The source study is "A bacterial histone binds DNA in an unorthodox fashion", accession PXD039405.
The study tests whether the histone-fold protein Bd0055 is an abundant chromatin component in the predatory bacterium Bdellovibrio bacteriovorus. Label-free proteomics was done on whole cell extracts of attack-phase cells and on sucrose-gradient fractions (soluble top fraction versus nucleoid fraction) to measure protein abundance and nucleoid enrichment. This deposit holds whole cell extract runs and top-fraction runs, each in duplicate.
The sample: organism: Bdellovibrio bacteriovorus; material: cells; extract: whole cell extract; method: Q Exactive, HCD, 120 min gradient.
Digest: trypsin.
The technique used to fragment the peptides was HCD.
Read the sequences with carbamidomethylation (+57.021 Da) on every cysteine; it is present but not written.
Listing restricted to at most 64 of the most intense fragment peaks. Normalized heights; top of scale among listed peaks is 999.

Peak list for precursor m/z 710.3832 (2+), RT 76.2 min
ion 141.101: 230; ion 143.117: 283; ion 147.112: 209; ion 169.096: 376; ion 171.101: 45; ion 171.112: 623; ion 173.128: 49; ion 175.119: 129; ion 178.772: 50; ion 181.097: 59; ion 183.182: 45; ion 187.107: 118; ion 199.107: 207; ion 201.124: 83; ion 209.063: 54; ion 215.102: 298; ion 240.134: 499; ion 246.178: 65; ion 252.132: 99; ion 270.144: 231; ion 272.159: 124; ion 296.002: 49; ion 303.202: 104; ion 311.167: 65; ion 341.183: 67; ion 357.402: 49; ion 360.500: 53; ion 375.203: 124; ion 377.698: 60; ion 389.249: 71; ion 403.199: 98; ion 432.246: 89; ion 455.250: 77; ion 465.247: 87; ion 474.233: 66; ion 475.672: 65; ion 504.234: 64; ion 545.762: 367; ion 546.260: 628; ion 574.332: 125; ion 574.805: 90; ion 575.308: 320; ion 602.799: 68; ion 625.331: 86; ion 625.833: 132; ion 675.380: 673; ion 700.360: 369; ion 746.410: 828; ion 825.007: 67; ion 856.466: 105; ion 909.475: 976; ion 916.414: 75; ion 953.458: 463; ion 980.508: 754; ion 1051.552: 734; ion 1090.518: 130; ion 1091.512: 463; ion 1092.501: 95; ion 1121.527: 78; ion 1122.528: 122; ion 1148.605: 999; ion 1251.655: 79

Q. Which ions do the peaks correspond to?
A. {"175.119": "y1 +R", "389.249": "y3 +TL", "574.332": "y5 +GQ", "675.380": "y6 +T", "746.410": "y7 +A", "909.475": "y8 +Y", "455.250": "y8^2+", "980.508": "y9 +A", "1051.552": "y10 +A", "1148.605": "y11 +P", "574.805": "y11^2+", "625.331": "y12^2+ +T", "171.112": "b2 +AV", "272.159": "b3 +T", "143.117": "a2", "141.101": "internal PA-CO", "169.096": "internal PA", "173.128": "internal VT-CO", "181.097": "internal TP-H2O", "199.107": "internal TP", "201.124": "internal VT", "240.134": "internal PAA", "252.132": "internal TPA-H2O", "270.144": "internal TPA", "341.183": "internal TPAA", "403.199": "internal PAAY", "474.233": "internal PAAYA", "625.833": "y12^2+ M+1"}

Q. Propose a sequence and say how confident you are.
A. {"AVTPAAYATGQTLR": 0.99}

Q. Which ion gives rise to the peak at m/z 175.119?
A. The identity of the m/z 175.119 peak is y1: the last residue (R), charge 1+.

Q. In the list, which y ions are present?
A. y1, y3, y5, y6, y7, y8, y9, y10, y11 and y12.